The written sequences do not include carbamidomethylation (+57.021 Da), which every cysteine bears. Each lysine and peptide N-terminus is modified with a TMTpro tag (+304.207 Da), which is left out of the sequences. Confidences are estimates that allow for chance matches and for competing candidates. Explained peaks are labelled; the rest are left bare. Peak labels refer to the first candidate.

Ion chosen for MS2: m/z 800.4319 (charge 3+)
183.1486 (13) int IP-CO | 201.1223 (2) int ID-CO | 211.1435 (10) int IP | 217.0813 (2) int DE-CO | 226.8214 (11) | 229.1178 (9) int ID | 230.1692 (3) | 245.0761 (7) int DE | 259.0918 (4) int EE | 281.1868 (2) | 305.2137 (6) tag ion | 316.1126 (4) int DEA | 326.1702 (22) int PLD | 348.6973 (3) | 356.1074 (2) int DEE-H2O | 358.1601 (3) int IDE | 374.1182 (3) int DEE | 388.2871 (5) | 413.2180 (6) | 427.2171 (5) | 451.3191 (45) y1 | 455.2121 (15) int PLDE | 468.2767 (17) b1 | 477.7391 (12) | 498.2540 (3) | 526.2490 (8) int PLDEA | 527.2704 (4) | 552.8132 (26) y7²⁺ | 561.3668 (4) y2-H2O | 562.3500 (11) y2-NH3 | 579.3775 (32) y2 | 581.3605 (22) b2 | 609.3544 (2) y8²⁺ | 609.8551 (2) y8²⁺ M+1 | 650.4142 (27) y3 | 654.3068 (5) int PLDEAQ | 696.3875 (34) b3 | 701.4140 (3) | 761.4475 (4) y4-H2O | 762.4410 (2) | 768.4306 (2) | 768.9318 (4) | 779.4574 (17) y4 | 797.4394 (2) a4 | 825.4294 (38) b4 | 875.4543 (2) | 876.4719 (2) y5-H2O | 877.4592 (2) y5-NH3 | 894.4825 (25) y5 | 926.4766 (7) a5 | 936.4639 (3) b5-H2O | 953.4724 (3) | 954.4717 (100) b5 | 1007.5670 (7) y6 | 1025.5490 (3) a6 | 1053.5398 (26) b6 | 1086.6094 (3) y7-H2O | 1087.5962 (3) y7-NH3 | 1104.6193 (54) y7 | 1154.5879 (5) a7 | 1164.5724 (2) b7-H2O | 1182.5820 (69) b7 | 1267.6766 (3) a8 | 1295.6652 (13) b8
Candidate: YIDEEVEIPLDEAQK 99%
Formula: C95[13C]14H173N19[15N]4O36; Calculated mass: 2398.2765 Da; Precursor mass error: -1.1 ppm; Share of listed intensity explained: 91%; Backbone bonds with an ion: 14 of 14; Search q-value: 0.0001

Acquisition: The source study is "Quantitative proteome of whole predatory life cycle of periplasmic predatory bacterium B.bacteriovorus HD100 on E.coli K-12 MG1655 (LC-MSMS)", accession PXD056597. The sample derives from Bdellovibrio bacteriovorus HD100. Experimental condition: strain: HD100 and K-12 MG1655; material: cell pellet; genotype: wild type; medium: Ca/HEPES buffer. Protease: trypsin. The instrument was Orbitrap Fusion Lumos.